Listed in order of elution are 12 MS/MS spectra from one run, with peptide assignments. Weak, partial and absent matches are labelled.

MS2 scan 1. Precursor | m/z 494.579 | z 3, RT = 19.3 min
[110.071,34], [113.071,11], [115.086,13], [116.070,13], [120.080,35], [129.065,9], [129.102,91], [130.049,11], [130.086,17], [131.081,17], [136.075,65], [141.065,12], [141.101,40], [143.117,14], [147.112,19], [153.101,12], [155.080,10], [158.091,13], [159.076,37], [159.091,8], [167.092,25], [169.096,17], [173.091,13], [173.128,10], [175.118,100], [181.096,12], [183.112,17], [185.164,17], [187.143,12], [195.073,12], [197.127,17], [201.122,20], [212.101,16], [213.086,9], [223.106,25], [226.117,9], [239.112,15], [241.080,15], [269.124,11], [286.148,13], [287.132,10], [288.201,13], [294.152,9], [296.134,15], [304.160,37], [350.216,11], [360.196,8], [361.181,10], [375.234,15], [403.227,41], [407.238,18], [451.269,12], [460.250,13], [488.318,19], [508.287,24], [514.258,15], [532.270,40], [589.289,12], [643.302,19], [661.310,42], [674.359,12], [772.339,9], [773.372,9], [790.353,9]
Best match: [Carbamidomethyl]-LVHTPSEEEVER [0.65]; or LVH[Carbamidomethyl]TPSEEEVER [0.10]
Peak assignments for the leading candidate: 175.12 -> y1 +R | 304.16 -> y2 +E | 403.23 -> y3 +V | 532.27 -> y4 +E | 661.31 -> y5 +E | 790.35 -> y6 +E | 407.24 -> b3 +[Carbamidomethyl]-LVH | 508.29 -> b4 +T | 158.09 -> y1-17 | 286.15 -> y2-18 | 287.13 -> y2-17 | 514.26 -> y4-18 | 643.30 -> y5-18 | 772.34 -> y6-18 | 674.36 -> b6-18 | 143.12 -> a1 | 110.07 -> imm. H

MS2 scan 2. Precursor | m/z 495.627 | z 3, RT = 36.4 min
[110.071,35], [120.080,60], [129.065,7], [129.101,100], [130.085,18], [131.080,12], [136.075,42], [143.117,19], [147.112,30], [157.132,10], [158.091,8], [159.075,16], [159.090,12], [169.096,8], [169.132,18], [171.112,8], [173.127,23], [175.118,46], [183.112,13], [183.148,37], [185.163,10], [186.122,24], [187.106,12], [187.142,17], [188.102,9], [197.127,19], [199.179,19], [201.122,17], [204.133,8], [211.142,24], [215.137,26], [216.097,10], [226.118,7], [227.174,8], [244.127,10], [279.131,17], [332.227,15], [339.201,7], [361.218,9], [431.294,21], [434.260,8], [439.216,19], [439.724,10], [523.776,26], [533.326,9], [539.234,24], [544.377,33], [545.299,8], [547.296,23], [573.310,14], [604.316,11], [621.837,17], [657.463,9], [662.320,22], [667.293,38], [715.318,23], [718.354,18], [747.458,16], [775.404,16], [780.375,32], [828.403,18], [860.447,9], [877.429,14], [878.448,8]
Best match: KN[Deamidated]GVEADLILVGKK [0.85]
Species: Phaeodactylum tricornutum
Peak assignments: 147.11 -> y1 +K | 332.23 -> y3 +GK | 431.29 -> y4 +V | 544.38 -> y5 +L | 657.46 -> y6 +I | 244.13 -> b2 +KN[Deamidated] | 715.32 -> b7 | 828.40 -> b8 +L | 129.10 -> y1-18 | 130.09 -> y1-17 | 226.12 -> b2-18

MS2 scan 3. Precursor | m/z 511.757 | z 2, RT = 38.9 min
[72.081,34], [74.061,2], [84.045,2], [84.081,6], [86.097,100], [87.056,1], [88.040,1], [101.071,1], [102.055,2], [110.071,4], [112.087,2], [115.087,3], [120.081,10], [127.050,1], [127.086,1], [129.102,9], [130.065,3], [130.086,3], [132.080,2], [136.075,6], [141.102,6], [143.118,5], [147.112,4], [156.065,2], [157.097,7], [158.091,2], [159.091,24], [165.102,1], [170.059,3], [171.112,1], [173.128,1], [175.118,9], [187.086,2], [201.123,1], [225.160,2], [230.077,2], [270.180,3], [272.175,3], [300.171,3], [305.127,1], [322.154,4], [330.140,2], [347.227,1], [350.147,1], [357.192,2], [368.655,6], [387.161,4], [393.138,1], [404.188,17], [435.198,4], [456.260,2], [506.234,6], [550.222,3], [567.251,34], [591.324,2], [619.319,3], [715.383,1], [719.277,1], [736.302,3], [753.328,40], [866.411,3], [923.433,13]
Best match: VGIWYGD[Carbamidomethyl]R [0.75]
Peak assignments: 175.12 -> y1 +R | 404.19 -> y3 +GD[Carbamidomethyl] | 567.25 -> y4 +Y | 753.33 -> y5 +W | 866.41 -> y6 +I | 923.43 -> y7 +G | 157.10 -> b2 +VG | 270.18 -> b3 +I | 456.26 -> b4 +W | 619.32 -> b5 +Y | 158.09 -> y1-17 | 330.14 -> y2-17 | 387.16 -> y3-17 | 550.22 -> y4-17 | 736.30 -> y5-17 | 368.66 -> y5-17^2 | 129.10 -> a2 | 591.32 -> a5 | 143.12 -> internal GI-28 | 171.11 -> internal GI | 230.08 -> internal GD[Carbamidomethyl] | 272.18 -> internal IW-28 | 300.17 -> internal IW | 322.15 -> internal WY-28 | 350.15 -> internal WY | 357.19 -> internal GIW | 393.14 -> internal YGD[Carbamidomethyl] | 72.08 -> imm. V | 86.10 -> imm. L/I | 112.09 -> imm. R-17 | 136.08 -> imm. Y | 159.09 -> imm. W

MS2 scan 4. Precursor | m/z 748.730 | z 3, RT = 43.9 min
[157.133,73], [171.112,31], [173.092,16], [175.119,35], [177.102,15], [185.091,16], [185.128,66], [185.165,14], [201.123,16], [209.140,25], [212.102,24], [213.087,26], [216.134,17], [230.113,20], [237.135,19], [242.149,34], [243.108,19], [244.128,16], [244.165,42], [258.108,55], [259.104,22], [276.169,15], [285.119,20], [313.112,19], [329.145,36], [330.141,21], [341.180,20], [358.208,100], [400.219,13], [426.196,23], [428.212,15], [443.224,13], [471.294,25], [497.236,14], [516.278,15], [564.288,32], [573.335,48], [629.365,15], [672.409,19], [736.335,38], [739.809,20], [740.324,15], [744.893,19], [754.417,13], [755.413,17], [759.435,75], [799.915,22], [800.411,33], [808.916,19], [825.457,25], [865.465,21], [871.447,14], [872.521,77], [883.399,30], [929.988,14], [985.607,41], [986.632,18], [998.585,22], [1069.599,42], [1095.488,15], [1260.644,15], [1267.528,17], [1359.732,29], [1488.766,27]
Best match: LASNGAIQEC[Carbamidomethyl]DVILSVSKNPK with an M+1 precursor [0.99]
Species: Phaeodactylum tricornutum
Peak assignments: 244.17 -> y2 +PK | 358.21 -> y3 +N | 573.34 -> y5 +SK | 672.41 -> y6 +V | 759.44 -> y7 +S | 872.52 -> y8 +L | 985.61 -> y9 +I | 1359.73 -> y12 +C[Carbamidomethyl]DV | 1488.77 -> y13 +E | 744.89 -> y13^2 | 808.92 -> y14^2 +Q | 865.47 -> y15^2 +I | 185.13 -> b2 +LA | 443.22 -> b5 +SNG | 755.41 -> b8 +AIQ | 341.18 -> y3-17 | 799.92 -> y14-18^2 | 800.41 -> y14-17^2 | 426.20 -> b5-17 | 497.24 -> b6-17 | 157.13 -> a2 | 201.12 -> internal LS | 212.10 -> internal NP | 216.13 -> internal SK | 230.11 -> internal QE-28 | 242.15 -> internal IQ | 243.11 -> internal NGA | 258.11 -> internal QE | 259.10 -> internal SNG | 330.14 -> internal ASNG

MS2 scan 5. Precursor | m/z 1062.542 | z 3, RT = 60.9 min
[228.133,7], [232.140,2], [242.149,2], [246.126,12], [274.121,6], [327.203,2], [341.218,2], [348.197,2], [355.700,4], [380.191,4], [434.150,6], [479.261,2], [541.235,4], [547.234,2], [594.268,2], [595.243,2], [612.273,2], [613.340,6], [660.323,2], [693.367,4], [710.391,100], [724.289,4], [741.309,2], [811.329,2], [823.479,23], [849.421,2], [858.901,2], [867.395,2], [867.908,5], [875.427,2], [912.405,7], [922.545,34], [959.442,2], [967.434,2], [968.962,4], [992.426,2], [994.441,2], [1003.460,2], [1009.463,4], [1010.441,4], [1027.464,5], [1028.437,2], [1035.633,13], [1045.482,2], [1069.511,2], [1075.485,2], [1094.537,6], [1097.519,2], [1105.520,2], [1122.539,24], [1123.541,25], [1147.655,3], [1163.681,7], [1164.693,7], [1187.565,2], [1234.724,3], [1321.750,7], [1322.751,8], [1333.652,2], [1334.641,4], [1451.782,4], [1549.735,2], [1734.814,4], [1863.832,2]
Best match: C[Carbamidomethyl]IC[Carbamidomethyl]LLDHPIPNTN[Deamidated]NAESAQIVIPGPQVGR with an M+1 precursor [0.35]; or C[Carbamidomethyl]IC[Carbamidomethyl]LLDHPIPN[Deamidated]TNNAESAQIVIPGPQVGR with an M+1 precursor [0.25]; or C[Carbamidomethyl]IC[Carbamidomethyl]LLDHPIPNTNNAESAQIVIPGPQVGR with an M+2 precursor [0.20]; or C[Carbamidomethyl]IC[Carbamidomethyl]LLDHPIPNTNN[Deamidated]AESAQIVIPGPQVGR with an M+1 precursor [0.10]
Species: Phaeodactylum tricornutum
Peak assignments for the leading candidate: 232.14 -> y2 +GR | 613.34 -> y6 | 710.39 -> y7 +P | 355.70 -> y7^2 | 823.48 -> y8 +I | 922.55 -> y9 +V | 1035.63 -> y10 +I | 1163.68 -> y11 +Q | 1234.72 -> y12 +A | 1321.75 -> y13 +S | 274.12 -> b2 +C[Carbamidomethyl]I | 434.15 -> b3 +C[Carbamidomethyl] | 547.23 -> b4 +L | 660.32 -> b5 +L | 912.41 -> b7 +DH | 1009.46 -> b8 +P | 1122.54 -> b9 +I | 1333.65 -> b11 +PN | 1549.74 -> b13 +TN[Deamidated] | 1734.81 -> b15 +NA | 867.91 -> b15^2 | 1863.83 -> b16 +E | 1075.49 -> b19^2 +SAQ | 693.37 -> y7-17 | 858.90 -> b15-18^2 | 967.43 -> b17-17^2 | 246.13 -> a2 | 228.13 -> internal QV | 242.15 -> internal QI | 341.22 -> internal QIV | 380.19 -> internal PGPQ | 479.26 -> internal LLDH | 1123.54 -> b9+i | 1164.69 -> y11+i | 1322.75 -> y13+i

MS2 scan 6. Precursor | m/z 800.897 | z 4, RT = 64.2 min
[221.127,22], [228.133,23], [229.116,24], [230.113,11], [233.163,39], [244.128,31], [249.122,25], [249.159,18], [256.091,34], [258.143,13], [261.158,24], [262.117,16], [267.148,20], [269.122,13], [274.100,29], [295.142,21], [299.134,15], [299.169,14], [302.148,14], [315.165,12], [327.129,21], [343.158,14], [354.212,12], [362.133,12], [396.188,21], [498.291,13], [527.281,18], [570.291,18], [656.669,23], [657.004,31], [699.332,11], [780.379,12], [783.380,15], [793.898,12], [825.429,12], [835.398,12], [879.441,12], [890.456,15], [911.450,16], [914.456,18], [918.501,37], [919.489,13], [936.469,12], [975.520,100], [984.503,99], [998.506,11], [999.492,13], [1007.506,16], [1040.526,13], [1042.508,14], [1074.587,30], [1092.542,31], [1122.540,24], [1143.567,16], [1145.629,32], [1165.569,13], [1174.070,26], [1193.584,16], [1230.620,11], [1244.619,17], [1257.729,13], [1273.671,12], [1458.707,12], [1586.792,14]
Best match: GDTATFFLYSEPGNIKDVTTQSKEFFEK with an M+1 precursor [0.90]
Species: Phaeodactylum tricornutum
Peak assignments: 570.29 -> y4 | 699.33 -> y5 +E | 914.46 -> y7 +SK | 1042.51 -> y8 +Q | 1143.57 -> y9 +T | 1244.62 -> y10 +T | 1458.71 -> y12 +DV | 1586.79 -> y13 +K | 793.90 -> y13^2 | 984.50 -> y17^2 | 656.67 -> y17^3 | 1092.54 -> y19^2 +SE | 1174.07 -> y20^2 +Y | 1230.62 -> y21^2 +L | 274.10 -> b3 +GDT | 258.14 -> y2-18 | 1040.53 -> y18-17^2 | 1165.57 -> y20-17^2 | 256.09 -> b3-18 | 327.13 -> b4-18 | 835.40 -> b8-18 | 221.13 -> internal TF-28 | 228.13 -> internal NI | 230.11 -> internal TQ | 233.16 -> internal FL-28 | 244.13 -> internal KD | 249.12 -> internal TF | 261.16 -> internal FL | 267.15 -> internal FF-28 | 269.12 -> internal PGN | 295.14 -> internal FF | 396.19 -> internal TFF | 657.00 -> y17^3+i

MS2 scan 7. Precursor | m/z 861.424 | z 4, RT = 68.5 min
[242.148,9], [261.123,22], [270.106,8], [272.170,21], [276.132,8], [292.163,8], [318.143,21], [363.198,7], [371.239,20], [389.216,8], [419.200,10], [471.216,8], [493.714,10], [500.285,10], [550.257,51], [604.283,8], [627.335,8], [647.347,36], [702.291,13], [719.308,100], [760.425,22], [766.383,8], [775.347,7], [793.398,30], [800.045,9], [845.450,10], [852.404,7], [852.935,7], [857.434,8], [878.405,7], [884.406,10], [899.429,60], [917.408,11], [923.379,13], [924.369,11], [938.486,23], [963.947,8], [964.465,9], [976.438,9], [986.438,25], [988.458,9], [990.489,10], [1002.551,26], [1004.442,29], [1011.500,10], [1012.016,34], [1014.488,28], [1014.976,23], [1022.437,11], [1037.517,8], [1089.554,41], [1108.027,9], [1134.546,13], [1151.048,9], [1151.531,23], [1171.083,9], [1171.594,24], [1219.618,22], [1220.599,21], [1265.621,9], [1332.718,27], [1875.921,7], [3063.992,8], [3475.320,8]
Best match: RFDANDPTSPYGVFANEDISDKELLFEVPR with an M+1 precursor [0.99]
Species: Phaeodactylum tricornutum
Peak assignments: 272.17 -> y2 +PR | 371.24 -> y3 +V | 500.29 -> y4 +E | 647.35 -> y5 +F | 760.43 -> y6 +L | 1002.55 -> y8 +EL | 1332.72 -> y11 +SDK | 845.45 -> y14^2 +EDI | 1011.50 -> y17^2 +FAN | 1089.55 -> y19^2 +GV | 1171.08 -> y20^2 +Y | 1219.62 -> y21^2 +P | 419.20 -> b3 +RFD | 604.28 -> b5 +AN | 719.31 -> b6 +D | 917.41 -> b8 +PT | 1004.44 -> b9 +S | 702.29 -> b6-17 | 986.44 -> b9-18 | 493.71 -> b9-18^2 | 775.35 -> b14-18^2 | 976.44 -> a9 | 261.12 -> internal PY | 318.14 -> internal PYG | 1171.59 -> y20^2+i

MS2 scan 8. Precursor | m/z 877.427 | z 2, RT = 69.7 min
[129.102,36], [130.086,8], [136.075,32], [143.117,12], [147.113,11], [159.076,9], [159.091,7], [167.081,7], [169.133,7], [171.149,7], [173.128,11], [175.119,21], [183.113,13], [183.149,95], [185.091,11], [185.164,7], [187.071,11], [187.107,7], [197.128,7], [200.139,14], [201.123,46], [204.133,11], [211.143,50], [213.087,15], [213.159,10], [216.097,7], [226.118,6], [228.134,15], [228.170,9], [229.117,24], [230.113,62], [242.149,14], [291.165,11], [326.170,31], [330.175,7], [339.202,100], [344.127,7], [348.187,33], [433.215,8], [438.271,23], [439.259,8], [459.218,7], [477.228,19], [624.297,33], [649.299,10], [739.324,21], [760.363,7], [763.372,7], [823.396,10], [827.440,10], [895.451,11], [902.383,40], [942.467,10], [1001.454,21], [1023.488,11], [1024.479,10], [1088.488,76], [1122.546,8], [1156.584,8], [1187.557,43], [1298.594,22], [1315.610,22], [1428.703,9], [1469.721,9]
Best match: DLPIQVSVYDFEGSGK [0.90]
Species: Phaeodactylum tricornutum
Peak assignments: 147.11 -> y1 +K | 204.13 -> y2 +G | 291.17 -> y3 +S | 348.19 -> y4 +G | 477.23 -> y5 +E | 624.30 -> y6 +F | 739.32 -> y7 +D | 902.38 -> y8 +Y | 1001.45 -> y9 +V | 1088.49 -> y10 +S | 1187.56 -> y11 +V | 1315.61 -> y12 +Q | 1428.70 -> y13 +I | 763.37 -> y14^2 +P | 229.12 -> b2 +DL | 326.17 -> b3 +P | 439.26 -> b4 +I | 129.10 -> y1-18 | 130.09 -> y1-17 | 187.11 -> y2-17 | 330.18 -> y4-18 | 459.22 -> y5-18 | 1298.59 -> y12-17 | 649.30 -> y12-18^2 | 201.12 -> a2 | 159.08 -> internal EG-28 | 183.15 -> internal LP-28 | 187.07 -> internal EG | 200.14 -> internal QV-28 | 211.14 -> internal LP | 228.13 -> internal QV | 242.15 -> internal IQ | 339.20 -> internal PIQ | 438.27 -> internal PIQV | 136.08 -> imm. Y

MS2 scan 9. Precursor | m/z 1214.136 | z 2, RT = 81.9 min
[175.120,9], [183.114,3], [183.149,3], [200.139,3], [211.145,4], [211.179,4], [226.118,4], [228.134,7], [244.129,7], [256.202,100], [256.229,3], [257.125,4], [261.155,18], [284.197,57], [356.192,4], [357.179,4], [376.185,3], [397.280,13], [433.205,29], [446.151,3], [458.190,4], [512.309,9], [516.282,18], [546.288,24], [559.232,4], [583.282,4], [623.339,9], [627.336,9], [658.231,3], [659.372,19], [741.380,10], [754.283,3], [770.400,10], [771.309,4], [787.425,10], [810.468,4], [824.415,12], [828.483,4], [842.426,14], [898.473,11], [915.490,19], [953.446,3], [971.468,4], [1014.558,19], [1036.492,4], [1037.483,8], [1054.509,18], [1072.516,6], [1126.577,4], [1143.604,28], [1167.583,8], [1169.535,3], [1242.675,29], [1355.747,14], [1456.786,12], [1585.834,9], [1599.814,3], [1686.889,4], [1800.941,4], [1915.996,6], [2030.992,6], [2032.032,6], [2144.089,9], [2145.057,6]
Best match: [Carbamidomethyl]-IILDDNTETIVEVQQLLGDNK [0.70]
Peak assignments: 261.16 -> y2 +NK | 376.19 -> y3 +D | 433.21 -> y4 +G | 546.29 -> y5 +L | 659.37 -> y6 +L | 787.43 -> y7 +Q | 915.49 -> y8 +Q | 1014.56 -> y9 +V | 1143.60 -> y10 +E | 1242.68 -> y11 +V | 1355.75 -> y12 +I | 1456.79 -> y13 +T | 1585.83 -> y14 +E | 1686.89 -> y15 +T | 1800.94 -> y16 +N | 2030.99 -> y18 +DD | 2144.09 -> y19 +L | 284.20 -> b2 +[Carbamidomethyl]-II | 397.28 -> b3 +L | 512.31 -> b4 +D | 627.34 -> b5 +D | 741.38 -> b6 +N | 842.43 -> b7 +T | 971.47 -> b8 +E | 1072.52 -> b9 +T | 244.13 -> y2-17 | 770.40 -> y7-17 | 898.47 -> y8-17 | 1126.58 -> y10-17 | 824.42 -> b7-18 | 953.45 -> b8-18 | 1054.51 -> b9-18 | 1167.58 -> b10-18 | 256.20 -> a2 | 200.14 -> internal VQ-28 | 228.13 -> internal VQ | 257.13 -> internal QQ | 356.19 -> internal VQQ | 357.18 -> internal EVQ | 446.15 -> internal DDNT | 458.19 -> internal LDDN

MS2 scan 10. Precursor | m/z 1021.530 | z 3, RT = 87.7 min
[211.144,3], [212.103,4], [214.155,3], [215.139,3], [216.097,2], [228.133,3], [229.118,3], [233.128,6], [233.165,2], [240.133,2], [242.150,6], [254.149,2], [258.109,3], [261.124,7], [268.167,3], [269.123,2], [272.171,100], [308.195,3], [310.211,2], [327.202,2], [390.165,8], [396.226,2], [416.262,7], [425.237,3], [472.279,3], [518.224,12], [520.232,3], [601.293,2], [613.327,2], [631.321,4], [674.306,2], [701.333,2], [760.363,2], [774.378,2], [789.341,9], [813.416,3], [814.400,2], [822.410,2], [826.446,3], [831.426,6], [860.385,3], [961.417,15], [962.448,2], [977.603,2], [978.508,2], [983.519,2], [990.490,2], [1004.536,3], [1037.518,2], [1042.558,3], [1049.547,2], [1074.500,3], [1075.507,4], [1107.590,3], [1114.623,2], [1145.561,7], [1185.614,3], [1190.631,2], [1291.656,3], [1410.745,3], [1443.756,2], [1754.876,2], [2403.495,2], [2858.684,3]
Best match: AIPYEQISLFKPVLDAMALTADEGTDPR with an M+1 precursor [0.90]
Species: Phaeodactylum tricornutum
Peak assignments: 272.17 -> y2 +PR | 674.31 -> y6 | 789.34 -> y7 +D | 860.39 -> y8 +A | 961.42 -> y9 +T | 1074.50 -> y10 +L | 1145.56 -> y11 +A | 1042.56 -> b19-17^2 | 1185.61 -> b22-18^2 | 211.14 -> internal IP | 214.16 -> internal QI-28 | 215.14 -> internal LT | 229.12 -> internal LD | 233.13 -> internal PY-28 | 242.15 -> internal QI | 258.11 -> internal EQ | 261.12 -> internal PY | 310.21 -> internal PVL | 390.17 -> internal PYE | 425.24 -> internal PVLD | 518.22 -> internal PYEQ | 1075.51 -> y10+i

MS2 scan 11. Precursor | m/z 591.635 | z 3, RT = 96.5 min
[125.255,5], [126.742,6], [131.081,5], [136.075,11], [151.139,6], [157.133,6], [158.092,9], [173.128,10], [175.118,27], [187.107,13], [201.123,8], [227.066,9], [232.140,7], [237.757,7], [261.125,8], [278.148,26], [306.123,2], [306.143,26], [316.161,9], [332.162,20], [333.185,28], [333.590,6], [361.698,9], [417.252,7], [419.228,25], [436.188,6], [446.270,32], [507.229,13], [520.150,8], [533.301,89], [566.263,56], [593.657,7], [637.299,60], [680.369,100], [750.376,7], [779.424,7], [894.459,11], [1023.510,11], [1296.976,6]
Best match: [Carbamidomethyl]-TFLM[Oxidation]AIEDVFSITGR [0.75]
Peak assignments: 175.12 -> y1 +R | 232.14 -> y2 +G | 333.19 -> y3 +T | 446.27 -> y4 +I | 533.30 -> y5 +S | 680.37 -> y6 +F | 894.46 -> y8 +DV | 1023.51 -> y9 +E | 306.14 -> b2 +[Carbamidomethyl]-TF | 419.23 -> b3 +L | 566.26 -> b4 +M[Oxidation] | 637.30 -> b5 +A | 750.38 -> b6 +I | 158.09 -> y1-17 | 316.16 -> y3-17 | 131.08 -> a1 | 278.15 -> a2 | 173.13 -> internal SI-28 | 201.12 -> internal SI | 261.13 -> internal LM[Oxidation] | 332.16 -> internal LM[Oxidation]A

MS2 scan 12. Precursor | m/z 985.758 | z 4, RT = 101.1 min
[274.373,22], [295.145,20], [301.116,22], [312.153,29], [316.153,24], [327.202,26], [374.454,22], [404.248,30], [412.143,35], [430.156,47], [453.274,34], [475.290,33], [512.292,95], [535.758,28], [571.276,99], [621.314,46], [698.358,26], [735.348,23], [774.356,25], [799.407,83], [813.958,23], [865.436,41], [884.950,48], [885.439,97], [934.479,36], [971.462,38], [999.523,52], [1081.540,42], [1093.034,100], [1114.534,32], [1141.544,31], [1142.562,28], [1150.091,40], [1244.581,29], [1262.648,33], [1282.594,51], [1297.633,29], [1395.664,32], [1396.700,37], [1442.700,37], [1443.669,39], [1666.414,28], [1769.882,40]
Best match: AGDGEPLLESLFWLLLTSEVPTKEQADSLTADLHSR with an M+1 precursor [0.90]
Species: Phaeodactylum tricornutum
Peak assignments: 512.29 -> y4 | 698.36 -> y6 +AD | 799.41 -> y7 +T | 999.52 -> y9 +SL | 1114.53 -> y10 +D | 1442.70 -> y13 +EQA | 884.95 -> y16^2 +PTK | 934.48 -> y17^2 +V | 1093.03 -> y20^2 +TSE | 1262.65 -> y23^2 +LLL | 301.12 -> b4 | 430.16 -> b5 +E | 412.14 -> b5-18 | 316.15 -> internal SEV | 327.20 -> internal PTK | 453.27 -> internal EPLL

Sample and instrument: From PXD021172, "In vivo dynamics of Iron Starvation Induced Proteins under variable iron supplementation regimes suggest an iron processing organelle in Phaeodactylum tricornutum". Species: Phaeodactylum tricornutum. Experimental condition: material: cells. Peptides were produced with trypsin as the protease. What were the spectra measured on? Q Exactive Plus.